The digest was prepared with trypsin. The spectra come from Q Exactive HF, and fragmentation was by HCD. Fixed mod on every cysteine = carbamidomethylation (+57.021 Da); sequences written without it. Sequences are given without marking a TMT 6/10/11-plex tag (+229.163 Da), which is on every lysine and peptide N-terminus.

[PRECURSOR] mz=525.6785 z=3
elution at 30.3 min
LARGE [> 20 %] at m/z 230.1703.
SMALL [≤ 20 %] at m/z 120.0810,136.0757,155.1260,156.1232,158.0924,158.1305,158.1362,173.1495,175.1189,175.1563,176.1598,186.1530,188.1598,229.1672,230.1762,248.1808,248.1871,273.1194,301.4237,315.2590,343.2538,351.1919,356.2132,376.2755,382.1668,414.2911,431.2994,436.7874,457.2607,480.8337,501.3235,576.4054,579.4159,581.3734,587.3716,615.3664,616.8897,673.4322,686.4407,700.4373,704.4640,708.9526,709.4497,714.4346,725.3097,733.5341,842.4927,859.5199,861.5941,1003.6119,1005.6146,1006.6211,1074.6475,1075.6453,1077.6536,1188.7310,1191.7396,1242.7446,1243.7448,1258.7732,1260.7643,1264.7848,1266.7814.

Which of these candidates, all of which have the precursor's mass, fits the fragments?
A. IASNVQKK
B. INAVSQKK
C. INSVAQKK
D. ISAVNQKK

A
Ion types: b and y; matched: 13 for A, 8 for B, 8 for C and 9 for D.

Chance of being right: 99%
Explained peaks: 230.1703 = intact tag; 273.1194 = int(ASN); 315.2590 = a1; 343.2538 = b1; 376.2755 = y1; 414.2911 = b2; 431.2994 = y3²⁺; 480.8337 = y4²⁺; 501.3235 = b3; 581.3734 = y6²⁺; 587.3716 = a4; 615.3664 = b4; 616.8897 = y7²⁺; 686.4407 = a5; 714.4346 = b5; 733.5341 = y2; 842.4927 = b6; 861.5941 = y3